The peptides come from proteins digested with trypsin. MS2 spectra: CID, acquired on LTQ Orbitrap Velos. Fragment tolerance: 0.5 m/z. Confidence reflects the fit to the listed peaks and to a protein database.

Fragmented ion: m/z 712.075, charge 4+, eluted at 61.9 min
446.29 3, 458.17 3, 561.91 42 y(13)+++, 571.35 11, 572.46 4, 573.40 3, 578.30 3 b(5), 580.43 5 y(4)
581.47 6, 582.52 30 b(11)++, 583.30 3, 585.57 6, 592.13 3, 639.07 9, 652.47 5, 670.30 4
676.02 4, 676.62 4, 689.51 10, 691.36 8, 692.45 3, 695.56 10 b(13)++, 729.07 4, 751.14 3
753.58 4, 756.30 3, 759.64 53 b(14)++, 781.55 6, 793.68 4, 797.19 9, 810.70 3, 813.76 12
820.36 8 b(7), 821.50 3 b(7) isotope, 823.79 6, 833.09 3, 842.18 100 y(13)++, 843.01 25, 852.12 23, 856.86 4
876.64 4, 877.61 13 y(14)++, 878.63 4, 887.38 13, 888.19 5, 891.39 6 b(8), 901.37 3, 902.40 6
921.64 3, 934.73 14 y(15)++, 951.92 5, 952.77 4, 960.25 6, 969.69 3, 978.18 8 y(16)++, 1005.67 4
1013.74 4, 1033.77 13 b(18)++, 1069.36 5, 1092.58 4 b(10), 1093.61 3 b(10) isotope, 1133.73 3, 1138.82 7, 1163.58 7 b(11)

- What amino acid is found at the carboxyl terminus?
  Residue: arginine (R).

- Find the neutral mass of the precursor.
  2844.271 Da, from (m/z − 1.00728) × 4.

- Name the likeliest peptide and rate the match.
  {"LGDEYLEASNAPEEERDFAEYELR": 0.99}

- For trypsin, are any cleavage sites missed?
  Total missed: 1 (after R16).

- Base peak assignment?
  The peak at m/z 842.18 belongs to y(13)++, i.e. the last 13 residues (PEEERDFAEYELR), charge 2+.

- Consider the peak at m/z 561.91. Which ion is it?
  Ion: y(13)+++. m/z: 561.91. Corresponds to the last 13 residues (PEEERDFAEYELR), charge 3+.